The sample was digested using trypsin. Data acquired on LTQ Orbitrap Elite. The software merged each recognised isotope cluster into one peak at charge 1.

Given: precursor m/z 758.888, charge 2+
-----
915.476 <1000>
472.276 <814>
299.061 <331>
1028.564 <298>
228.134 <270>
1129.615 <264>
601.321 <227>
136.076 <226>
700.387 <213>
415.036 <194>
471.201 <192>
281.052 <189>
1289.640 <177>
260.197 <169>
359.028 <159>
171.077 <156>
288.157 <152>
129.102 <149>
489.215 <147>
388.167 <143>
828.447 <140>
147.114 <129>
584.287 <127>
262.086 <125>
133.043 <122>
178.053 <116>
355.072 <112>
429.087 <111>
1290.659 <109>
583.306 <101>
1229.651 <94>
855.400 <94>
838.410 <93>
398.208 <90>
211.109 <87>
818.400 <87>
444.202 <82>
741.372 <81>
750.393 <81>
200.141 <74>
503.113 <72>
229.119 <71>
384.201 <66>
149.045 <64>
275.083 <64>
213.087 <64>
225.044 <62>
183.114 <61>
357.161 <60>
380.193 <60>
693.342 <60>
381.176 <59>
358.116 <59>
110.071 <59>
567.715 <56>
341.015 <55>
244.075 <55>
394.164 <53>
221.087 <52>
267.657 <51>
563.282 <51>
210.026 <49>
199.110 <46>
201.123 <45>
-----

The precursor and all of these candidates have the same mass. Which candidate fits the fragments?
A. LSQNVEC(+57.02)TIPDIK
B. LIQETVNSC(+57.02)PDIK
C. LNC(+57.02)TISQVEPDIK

Answer: C, LNC(+57.02)TISQVEPDIK. A count of matched b and y ions gives 4 for A, 3 for B and 13 for C.

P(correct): 0.99
Identified fragments:
m/z 147.114: y1 +K
m/z 260.197: y2 +I
m/z 472.276: y4 +PD
m/z 601.321: y5 +E
m/z 700.387: y6 +V
m/z 828.447: y7 +Q
m/z 915.476: y8 +S
m/z 1028.564: y9 +I
m/z 1129.615: y10 +T
m/z 1289.640: y11 +C(+57.02)
m/z 228.134: b2 +LN
m/z 388.167: b3 +C(+57.02)
m/z 489.215: b4 +T
m/z 129.102: y1-H2O
m/z 583.306: y5-H2O
m/z 693.342: y12-H2O^2+
m/z 211.109: b2-NH3
m/z 471.201: b4-H2O
m/z 584.287: b5-H2O
m/z 200.141: a2
m/z 183.114: int(IS-H2O)
m/z 201.123: int(IS)
m/z 213.087: int(PD)
m/z 229.119: int(VE)
m/z 244.075: int(C(+57.02)T-H2O)
m/z 262.086: int(C(+57.02)T)
m/z 275.083: int(NC(+57.02))
m/z 133.043: immonium C(cam)